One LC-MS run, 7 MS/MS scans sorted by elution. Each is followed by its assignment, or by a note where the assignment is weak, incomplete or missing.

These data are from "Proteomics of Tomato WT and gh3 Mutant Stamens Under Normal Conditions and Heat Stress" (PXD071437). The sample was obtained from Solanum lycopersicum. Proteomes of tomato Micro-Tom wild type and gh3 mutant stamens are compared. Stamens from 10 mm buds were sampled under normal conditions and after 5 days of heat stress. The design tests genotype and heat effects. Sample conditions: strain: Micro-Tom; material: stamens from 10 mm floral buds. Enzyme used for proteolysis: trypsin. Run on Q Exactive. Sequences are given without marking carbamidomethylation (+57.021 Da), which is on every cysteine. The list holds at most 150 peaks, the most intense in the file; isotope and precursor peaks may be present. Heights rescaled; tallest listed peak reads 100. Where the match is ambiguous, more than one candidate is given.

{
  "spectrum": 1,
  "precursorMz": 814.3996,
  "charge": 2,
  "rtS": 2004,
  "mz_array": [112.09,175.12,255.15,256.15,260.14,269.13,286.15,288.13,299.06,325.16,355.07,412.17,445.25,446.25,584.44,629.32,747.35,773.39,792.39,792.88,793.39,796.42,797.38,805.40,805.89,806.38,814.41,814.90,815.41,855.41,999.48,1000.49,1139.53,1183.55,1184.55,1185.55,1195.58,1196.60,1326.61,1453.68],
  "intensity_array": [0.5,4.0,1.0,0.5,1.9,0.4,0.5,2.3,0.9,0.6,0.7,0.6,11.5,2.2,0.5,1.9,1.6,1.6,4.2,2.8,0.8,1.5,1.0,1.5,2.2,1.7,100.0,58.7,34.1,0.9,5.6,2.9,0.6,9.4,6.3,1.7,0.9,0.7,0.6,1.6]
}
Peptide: TWQGRPENVDAAQR (90%)
Mods: none
Measured neutral mass: 1626.785 Da
Ion assignments:
- y4, 445.25
- b10, 1183.55
- b10 13C, 1184.55
- y9, 999.48
- y1, 175.12
- y9 13C, 1000.49
- b2, 288.13
- y4 13C, 446.25
- precursor-NH3^2, 805.89
- a2, 260.14
- b5, 629.32
- b10 13C2, 1185.55
- y7, 773.39
- b13, 1453.68
- precursor-H2O^2, 805.40
- y11-NH3, 1195.58
- b7, 855.41
- imm R-NH3, 112.09
- y2-NH3, 286.15

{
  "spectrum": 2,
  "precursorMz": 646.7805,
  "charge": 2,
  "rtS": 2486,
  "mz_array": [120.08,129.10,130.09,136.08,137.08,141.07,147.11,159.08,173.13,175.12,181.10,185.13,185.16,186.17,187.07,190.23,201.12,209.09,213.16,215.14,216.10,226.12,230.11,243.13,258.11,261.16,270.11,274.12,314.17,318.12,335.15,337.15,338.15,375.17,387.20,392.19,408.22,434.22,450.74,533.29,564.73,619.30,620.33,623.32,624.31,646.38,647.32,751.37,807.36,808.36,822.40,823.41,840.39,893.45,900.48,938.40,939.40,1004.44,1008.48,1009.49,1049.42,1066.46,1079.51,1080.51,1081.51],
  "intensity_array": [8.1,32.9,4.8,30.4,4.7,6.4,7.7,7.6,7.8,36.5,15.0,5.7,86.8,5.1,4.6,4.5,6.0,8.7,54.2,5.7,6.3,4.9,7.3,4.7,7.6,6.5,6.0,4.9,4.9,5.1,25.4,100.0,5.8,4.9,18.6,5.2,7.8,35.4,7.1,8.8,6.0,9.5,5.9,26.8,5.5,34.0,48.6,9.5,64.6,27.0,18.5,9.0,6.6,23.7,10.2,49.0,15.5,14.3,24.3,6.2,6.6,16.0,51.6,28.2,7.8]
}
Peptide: EPQMCNVVCR (99%)
Mods: only the fixed ones
Measured neutral mass: 1291.546 Da
Ion assignments:
- b3-H2O, 337.15
- y6, 807.36
- y7, 938.40
- y1, 175.12
- y3, 434.22
- y6 13C, 808.36
- y2, 335.15
- y8, 1066.46
- y7 13C, 939.40
- y4, 533.29
- b2-H2O, 209.09
- b3-H2O 13C, 338.15
- y2-NH3, 318.12

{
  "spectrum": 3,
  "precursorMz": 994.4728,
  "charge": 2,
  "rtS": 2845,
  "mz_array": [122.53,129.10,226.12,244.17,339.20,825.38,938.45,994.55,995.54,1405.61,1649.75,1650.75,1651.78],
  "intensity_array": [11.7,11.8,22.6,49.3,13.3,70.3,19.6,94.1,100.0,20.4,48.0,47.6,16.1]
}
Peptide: IPQPFTGSQDEQSSGNAPK (60%)
Measured neutral mass: 1986.931 Da
Ion assignments:
- y16^2, 825.38
- y2, 244.17
- y16, 1649.75
- y16 13C, 1650.75
- int PQ, 226.12
- y14, 1405.61
- b3, 339.20
- y1-H2O, 129.10

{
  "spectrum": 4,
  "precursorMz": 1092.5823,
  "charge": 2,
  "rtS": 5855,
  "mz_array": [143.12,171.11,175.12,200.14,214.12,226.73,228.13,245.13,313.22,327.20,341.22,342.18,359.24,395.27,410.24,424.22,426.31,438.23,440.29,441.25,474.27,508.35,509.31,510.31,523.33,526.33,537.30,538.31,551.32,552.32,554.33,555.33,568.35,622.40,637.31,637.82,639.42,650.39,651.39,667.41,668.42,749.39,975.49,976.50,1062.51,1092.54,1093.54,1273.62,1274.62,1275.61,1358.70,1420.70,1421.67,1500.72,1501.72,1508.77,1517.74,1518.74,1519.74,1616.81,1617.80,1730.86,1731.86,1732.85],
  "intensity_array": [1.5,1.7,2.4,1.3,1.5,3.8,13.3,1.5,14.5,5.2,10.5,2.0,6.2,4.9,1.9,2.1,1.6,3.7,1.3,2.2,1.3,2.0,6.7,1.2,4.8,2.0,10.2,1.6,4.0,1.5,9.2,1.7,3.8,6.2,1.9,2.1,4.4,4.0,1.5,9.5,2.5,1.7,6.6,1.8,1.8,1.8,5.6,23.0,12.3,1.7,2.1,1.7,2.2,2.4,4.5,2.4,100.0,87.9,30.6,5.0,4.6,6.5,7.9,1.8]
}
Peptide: LNLINSTYKTLEQLENYK (90%)
Mods: none
Measured neutral mass: 2183.150 Da
Ion assignments:
- a3, 313.22
- b2, 228.13
- b3, 341.22
- y14 13C, 1731.86
- y14, 1730.86
- y13, 1616.81
- b5-NH3, 551.32
- b5, 568.35
- y3, 424.22
- y14 13C2, 1732.85
- b5-NH3 13C, 552.32
- a2, 200.14

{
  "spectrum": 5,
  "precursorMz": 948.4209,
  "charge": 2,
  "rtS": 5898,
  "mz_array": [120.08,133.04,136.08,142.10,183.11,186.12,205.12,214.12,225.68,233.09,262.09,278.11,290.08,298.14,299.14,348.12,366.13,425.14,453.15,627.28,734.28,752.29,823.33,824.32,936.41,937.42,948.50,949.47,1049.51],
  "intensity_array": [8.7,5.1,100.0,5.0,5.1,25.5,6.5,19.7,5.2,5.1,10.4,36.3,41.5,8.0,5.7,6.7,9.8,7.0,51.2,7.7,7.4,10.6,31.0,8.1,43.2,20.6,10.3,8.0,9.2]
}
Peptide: CEYLADAIIDSYYNVS (90%)
Mods: only the fixed ones
Measured neutral mass: 1894.827 Da
Ion assignments:
- imm Y, 136.08
- b3, 453.15
- b8, 936.41
- b2, 290.08
- int YN, 278.11
- b7, 823.33
- int NV-CO, 186.12
- b8 13C, 937.42
- int NV, 214.12
- b6, 752.29
- a2, 262.09
- int DSY, 366.13
- b9, 1049.51
- y5-H2O, 627.28
- b6-H2O, 734.28
- a3, 425.14
- int DSY-H2O, 348.12
- y2, 205.12
- a1, 133.04

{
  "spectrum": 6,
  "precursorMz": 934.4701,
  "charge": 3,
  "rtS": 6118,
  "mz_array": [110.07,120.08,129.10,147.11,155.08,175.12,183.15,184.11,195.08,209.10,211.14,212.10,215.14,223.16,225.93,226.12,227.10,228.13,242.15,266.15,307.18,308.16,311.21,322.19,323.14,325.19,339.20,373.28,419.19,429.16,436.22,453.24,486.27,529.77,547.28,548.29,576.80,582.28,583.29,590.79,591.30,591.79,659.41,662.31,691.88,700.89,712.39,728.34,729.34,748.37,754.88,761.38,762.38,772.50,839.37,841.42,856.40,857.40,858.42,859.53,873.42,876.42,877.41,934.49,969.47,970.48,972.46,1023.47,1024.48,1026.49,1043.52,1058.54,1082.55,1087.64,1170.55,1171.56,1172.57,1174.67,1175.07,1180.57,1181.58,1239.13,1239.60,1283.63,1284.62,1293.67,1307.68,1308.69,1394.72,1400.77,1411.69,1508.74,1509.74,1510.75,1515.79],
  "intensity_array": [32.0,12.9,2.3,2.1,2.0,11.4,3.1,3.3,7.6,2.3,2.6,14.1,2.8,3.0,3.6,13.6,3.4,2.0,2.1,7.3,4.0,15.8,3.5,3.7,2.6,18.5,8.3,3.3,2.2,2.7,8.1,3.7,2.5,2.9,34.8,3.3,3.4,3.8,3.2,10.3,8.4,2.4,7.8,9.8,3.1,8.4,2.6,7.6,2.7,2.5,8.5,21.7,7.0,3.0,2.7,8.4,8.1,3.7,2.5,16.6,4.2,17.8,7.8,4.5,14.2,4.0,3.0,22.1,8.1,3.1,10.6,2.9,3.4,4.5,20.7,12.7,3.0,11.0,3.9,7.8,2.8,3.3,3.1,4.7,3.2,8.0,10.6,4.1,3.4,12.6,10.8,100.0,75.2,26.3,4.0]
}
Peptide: NPLQEYQVAHIPGALFFDVDGISDR (99%)
Mods: none
Measured neutral mass: 2800.388 Da
Ion assignments:
- y14, 1508.74
- y14 13C, 1509.74
- y5, 547.28
- imm H, 110.07
- y14 13C2, 1510.75
- y9, 1023.47
- y7, 761.38
- y10, 1170.55
- b3, 325.19
- y8, 876.42
- b3-NH3, 308.16
- b2, 212.10
- int PGA, 226.12
- imm F, 120.08
- y1, 175.12
- y13, 1411.69
- b9, 1043.52
- b10^2, 590.79
- y6, 662.31
- y14^2, 754.88
- b10^2 13C, 591.30
- int PLQ, 339.20
- b4-NH3, 436.22
- b7-NH3, 856.40
- y9 13C, 1024.48
- b11, 1293.67
- y8 13C, 877.41
- b10, 1180.57
- b2-NH3, 195.08
- b6-NH3, 728.34
- y7 13C, 762.38
- y11, 1283.63
- b7, 873.42
- b3-H2O, 307.18
- y21^2, 1175.07
- b5, 582.28
- b7-NH3 13C, 857.40
- b4, 453.24
- int AHI, 322.19
- y5 13C, 548.29
- y22^2, 1239.13
- a2, 184.11
- int PL-CO, 183.15
- b9-NH3, 1026.49
- b8, 972.46
- b6-NH3 13C, 729.34
- int PL, 211.14
- int PGALF, 486.27
- int AH, 209.10
- int LQ, 242.15
- int PG, 155.08

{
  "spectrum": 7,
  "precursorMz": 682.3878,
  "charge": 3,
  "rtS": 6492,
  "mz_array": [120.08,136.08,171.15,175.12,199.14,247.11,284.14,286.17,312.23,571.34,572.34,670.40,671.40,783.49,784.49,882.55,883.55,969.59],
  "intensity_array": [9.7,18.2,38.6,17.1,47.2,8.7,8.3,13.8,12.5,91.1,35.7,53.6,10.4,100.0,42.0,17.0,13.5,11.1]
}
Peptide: VVLAYSGGLDTSVIVPWLR (90%)
Mods: none
Measured neutral mass: 2044.142 Da
Ion assignments:
- y6, 783.49
- y4, 571.34
- y5, 670.40
- b2, 199.14
- y6 13C, 784.49
- a2, 171.15
- y4 13C, 572.34
- imm Y, 136.08
- y1, 175.12
- y7, 882.55
- y4^2, 286.17
- y7 13C, 883.55
- b3, 312.23
- y8, 969.59
- y5 13C, 671.40
- int PW, 284.14